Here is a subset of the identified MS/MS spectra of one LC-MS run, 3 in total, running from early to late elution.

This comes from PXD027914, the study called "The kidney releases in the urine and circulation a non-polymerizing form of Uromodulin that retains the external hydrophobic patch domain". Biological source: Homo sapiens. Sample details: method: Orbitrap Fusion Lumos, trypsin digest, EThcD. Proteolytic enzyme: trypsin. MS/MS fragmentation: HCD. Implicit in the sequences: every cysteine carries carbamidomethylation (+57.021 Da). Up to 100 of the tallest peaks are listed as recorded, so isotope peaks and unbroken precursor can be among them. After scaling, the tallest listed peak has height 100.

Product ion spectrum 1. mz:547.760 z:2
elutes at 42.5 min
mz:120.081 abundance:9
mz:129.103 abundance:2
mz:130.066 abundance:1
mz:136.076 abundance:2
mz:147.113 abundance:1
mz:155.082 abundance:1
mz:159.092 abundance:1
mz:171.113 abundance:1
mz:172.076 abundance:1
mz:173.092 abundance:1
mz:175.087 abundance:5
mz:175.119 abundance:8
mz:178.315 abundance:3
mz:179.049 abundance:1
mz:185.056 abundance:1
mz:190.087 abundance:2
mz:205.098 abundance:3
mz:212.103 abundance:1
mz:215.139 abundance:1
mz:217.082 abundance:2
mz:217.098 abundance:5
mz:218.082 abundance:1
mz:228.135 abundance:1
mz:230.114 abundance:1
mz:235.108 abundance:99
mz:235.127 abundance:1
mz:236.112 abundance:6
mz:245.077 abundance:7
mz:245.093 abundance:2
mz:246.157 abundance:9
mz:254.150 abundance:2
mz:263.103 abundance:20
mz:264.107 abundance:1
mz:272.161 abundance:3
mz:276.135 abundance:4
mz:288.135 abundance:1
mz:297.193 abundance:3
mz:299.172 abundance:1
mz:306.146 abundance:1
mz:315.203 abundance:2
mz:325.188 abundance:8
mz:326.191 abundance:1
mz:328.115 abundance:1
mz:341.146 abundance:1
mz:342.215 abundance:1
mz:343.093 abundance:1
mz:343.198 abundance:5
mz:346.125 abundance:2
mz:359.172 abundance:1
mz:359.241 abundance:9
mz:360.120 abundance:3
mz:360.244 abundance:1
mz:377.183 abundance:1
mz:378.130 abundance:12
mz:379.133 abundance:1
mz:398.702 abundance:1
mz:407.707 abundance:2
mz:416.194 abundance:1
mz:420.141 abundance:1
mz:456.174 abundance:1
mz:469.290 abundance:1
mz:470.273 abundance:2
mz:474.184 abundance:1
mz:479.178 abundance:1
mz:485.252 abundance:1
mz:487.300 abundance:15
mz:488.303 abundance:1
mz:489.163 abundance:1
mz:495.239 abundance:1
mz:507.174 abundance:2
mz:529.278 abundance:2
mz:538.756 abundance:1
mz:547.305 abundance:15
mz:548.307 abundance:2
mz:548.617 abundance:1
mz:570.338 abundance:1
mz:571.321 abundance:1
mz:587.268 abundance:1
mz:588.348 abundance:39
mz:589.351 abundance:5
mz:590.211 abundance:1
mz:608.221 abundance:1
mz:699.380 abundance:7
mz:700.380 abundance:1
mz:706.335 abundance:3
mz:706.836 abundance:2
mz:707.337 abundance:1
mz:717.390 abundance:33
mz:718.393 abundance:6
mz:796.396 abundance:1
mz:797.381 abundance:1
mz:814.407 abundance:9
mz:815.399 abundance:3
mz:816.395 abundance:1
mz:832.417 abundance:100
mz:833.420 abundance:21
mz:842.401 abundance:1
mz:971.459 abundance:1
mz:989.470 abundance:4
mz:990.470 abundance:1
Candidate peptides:
1. DFN(deam)ETQLAR (confident)
PTMs: deamidation on N3
Calculated monoisotopic mass: 1093.5040 Da
Explained intensity: 83%
Bonds covered: 7 of 8
Stretches of unproven order: D1-F2
Annotation: 120.081 = immonium F, 175.119 = y_1, 212.103 = TQ-H2O internal, 217.082 = N(deam)E-CO internal, 230.114 = TQ internal, 235.108 = a_2, 236.112 = a_2 13C, 245.077 = N(deam)E internal, 245.093 = b_2-H2O, 246.157 = y_2, 263.103 = b_2, 264.107 = b_2 13C, 325.188 = TQL-H2O internal, 326.191 = TQL-H2O internal 13C, 328.115 = N(deam)ET-H2O internal, 342.215 = y_3-NH3, 343.198 = TQL internal, 346.125 = N(deam)ET internal, 359.241 = y_3, 360.120 = b_3-H2O, 360.244 = y_3 13C, 378.130 = b_3, 379.133 = b_3 13C, 407.707 = y_7-H2O^2, 469.290 = y_4-H2O, 470.273 = y_4-NH3, 474.184 = N(deam)ETQ internal, 479.178 = a_4, 487.300 = y_4, 488.303 = y_4 13C, 489.163 = b_4-H2O, 507.174 = b_4, 538.756 = precursor-H2O^2, 570.338 = y_5-H2O, 571.321 = y_5-NH3, 588.348 = y_5, 589.351 = y_5 13C, 590.211 = b_5-H2O, 608.221 = b_5, 699.380 = y_6-H2O, 700.380 = y_6-H2O 13C, 717.390 = y_6, 718.393 = y_6 13C, 814.407 = y_7-H2O, 815.399 = y_7-NH3, 816.395 = y_7-NH3 13C, 832.417 = y_7, 833.420 = y_7 13C

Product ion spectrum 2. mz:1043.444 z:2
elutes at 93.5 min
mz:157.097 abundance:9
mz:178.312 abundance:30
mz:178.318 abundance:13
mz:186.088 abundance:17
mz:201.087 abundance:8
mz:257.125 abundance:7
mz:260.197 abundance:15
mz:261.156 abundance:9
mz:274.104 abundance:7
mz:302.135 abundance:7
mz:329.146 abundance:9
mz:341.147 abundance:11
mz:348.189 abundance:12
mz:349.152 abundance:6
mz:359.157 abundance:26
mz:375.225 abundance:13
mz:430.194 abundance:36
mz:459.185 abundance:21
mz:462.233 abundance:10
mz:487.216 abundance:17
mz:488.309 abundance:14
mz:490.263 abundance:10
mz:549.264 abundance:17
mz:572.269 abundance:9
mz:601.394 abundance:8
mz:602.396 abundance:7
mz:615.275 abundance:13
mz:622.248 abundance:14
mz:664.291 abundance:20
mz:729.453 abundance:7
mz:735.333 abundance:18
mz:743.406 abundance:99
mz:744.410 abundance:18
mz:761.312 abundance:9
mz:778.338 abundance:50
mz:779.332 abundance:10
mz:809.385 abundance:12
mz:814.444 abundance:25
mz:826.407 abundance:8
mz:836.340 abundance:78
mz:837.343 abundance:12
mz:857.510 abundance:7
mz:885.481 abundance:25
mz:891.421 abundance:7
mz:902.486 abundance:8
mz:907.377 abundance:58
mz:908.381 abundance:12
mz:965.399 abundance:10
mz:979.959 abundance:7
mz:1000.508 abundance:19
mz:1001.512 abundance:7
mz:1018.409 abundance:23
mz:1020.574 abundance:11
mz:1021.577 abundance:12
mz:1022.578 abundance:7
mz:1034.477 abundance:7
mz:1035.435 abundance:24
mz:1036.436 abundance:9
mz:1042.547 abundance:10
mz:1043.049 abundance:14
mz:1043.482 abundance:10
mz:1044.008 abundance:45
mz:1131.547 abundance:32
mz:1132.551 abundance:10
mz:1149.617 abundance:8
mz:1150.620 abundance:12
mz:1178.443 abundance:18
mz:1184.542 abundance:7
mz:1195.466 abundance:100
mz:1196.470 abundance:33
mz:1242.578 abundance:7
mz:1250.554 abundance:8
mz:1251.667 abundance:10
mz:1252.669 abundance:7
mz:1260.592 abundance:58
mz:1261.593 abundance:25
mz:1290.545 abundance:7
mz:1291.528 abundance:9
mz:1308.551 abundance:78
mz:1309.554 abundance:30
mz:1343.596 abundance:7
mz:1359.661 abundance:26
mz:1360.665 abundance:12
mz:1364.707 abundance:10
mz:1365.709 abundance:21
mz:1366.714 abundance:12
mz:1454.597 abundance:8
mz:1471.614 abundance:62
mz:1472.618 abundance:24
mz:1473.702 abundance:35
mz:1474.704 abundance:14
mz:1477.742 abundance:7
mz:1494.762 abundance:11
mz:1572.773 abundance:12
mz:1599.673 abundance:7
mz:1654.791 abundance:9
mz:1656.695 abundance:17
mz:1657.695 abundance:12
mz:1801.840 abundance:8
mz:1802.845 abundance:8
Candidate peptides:
1. (carb)-LSDAGQYLCQAGDDSNSNK (fairly confident)
PTMs: carbamylation on the N-terminus
Calculated monoisotopic mass: 2084.8705 Da
Explained intensity: 50%
Bonds covered: 15 of 18
Stretches of unproven order: S2-D3, G12-D13, N18-K19
Annotation: 157.097 = b_1, 186.088 = GQ internal, 257.125 = AGQ internal, 261.156 = y_2, 274.104 = SDA internal, 341.147 = b_3-H2O, 348.189 = y_3, 349.152 = GQY internal, 359.157 = b_3, 430.194 = b_4, 462.233 = y_4, 487.216 = b_5, 549.264 = y_5, 615.275 = b_6, 664.291 = y_6, 761.312 = b_7-NH3, 778.338 = b_7, 836.340 = y_8, 837.343 = y_8 13C, 891.421 = b_8, 907.377 = y_9, 908.381 = y_9 13C, 965.399 = y_18^2, 1018.409 = y_10-NH3, 1035.435 = y_10, 1036.436 = y_10 13C, 1178.443 = y_11-NH3, 1195.466 = y_11, 1196.470 = y_11 13C, 1250.554 = b_11, 1290.545 = b_12-NH3, 1291.528 = y_12-NH3, 1308.551 = y_12, 1309.554 = y_12 13C, 1454.597 = y_13-NH3, 1471.614 = y_13, 1472.618 = y_13 13C, 1599.673 = y_14, 1656.695 = y_15, 1657.695 = y_15 13C

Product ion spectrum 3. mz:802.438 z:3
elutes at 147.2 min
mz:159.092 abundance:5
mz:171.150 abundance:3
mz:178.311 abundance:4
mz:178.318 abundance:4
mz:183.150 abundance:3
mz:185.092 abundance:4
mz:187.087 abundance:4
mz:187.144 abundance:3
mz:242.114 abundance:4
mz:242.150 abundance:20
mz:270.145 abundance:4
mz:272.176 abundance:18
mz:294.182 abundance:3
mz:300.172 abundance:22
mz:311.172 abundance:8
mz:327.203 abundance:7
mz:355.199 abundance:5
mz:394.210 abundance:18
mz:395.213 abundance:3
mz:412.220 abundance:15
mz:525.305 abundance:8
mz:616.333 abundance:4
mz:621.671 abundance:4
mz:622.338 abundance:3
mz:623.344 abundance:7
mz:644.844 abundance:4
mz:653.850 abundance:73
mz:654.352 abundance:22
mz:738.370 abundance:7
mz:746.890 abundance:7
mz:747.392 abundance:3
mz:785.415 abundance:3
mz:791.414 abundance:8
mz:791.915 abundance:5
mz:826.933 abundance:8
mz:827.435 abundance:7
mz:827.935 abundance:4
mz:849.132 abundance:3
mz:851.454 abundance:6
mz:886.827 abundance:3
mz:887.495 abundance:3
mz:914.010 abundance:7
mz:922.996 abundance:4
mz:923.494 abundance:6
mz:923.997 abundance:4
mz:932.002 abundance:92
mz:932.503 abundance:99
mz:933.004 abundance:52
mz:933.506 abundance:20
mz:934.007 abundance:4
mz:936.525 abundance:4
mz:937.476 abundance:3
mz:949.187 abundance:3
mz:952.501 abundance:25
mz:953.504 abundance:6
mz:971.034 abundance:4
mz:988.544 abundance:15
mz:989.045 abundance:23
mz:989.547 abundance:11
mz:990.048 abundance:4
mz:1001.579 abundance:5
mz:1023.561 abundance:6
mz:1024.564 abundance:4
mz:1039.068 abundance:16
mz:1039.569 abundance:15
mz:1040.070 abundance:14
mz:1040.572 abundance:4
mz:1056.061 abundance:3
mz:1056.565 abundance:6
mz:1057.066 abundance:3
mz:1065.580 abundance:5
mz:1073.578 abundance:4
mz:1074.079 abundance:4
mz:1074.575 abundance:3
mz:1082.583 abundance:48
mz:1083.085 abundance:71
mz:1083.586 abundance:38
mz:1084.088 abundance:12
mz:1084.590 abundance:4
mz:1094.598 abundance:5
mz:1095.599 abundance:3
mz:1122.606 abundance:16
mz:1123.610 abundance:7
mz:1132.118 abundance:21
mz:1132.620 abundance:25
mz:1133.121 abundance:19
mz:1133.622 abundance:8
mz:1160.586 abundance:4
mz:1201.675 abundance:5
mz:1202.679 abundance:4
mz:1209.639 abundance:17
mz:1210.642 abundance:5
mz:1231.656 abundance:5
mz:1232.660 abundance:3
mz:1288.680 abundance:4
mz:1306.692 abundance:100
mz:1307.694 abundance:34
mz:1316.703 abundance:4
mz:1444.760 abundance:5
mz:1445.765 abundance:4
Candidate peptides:
1. LVIASSDLIWPSGITIDFLTDK with an M+1 precursor (fairly confident)
PTMs: none
Calculated monoisotopic mass: 2403.2937 Da
Explained intensity: 28%
Bonds covered: 9 of 21
Stretches of unproven order: L1-I9, F18-K22
Annotation: 159.092 = immonium W, 242.114 = PSG internal, 355.199 = PSGI internal, 623.344 = y_5, 644.844 = y_12-H2O^2, 653.850 = y_12^2, 654.352 = y_12^2 13C, 738.370 = y_6, 746.890 = y_13^2, 747.392 = y_13^2 13C, 851.454 = y_7, 952.501 = y_8, 953.504 = y_8 13C, 1065.580 = y_9, 1122.606 = y_10, 1123.610 = y_10 13C, 1209.639 = y_11, 1210.642 = y_11 13C, 1288.680 = y_12-H2O, 1306.692 = y_12, 1307.694 = y_12 13C